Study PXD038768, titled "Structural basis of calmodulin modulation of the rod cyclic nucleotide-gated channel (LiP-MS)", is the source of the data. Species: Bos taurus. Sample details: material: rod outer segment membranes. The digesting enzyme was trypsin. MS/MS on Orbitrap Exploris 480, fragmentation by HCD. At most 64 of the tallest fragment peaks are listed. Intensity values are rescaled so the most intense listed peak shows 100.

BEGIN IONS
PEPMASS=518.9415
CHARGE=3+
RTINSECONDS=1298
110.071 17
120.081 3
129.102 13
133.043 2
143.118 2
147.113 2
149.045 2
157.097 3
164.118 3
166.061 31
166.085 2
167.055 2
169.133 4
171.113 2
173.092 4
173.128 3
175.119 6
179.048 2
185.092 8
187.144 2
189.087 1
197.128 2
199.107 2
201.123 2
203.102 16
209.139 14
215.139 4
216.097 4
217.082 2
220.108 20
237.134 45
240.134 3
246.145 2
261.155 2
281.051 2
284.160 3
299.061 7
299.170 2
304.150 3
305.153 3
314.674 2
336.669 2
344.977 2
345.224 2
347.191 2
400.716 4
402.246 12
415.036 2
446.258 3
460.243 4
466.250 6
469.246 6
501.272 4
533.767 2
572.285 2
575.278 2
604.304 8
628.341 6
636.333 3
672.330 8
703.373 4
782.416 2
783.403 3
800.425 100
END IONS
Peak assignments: 175.119 = y1 +R, 628.341 = y5, 314.674 = y5^2+, 572.285 = y9^2+, 636.333 = y10^2+ +K, 185.092 = b2 +SP, 284.160 = b3 +V, 157.097 = a2
Leading candidate: SPVKEEEKPQEVR (confidence 0.90)
Chemical formula: C66H111N19O24; Share of listed intensity explained: 7%; From protein: Neurofilament heavy polypeptide (NEFH, A0AAA9TL86); Protein positions: 870-882; Taxon: Bos taurus; Order taken from the database: S1-P2, E5-K8, P9-V12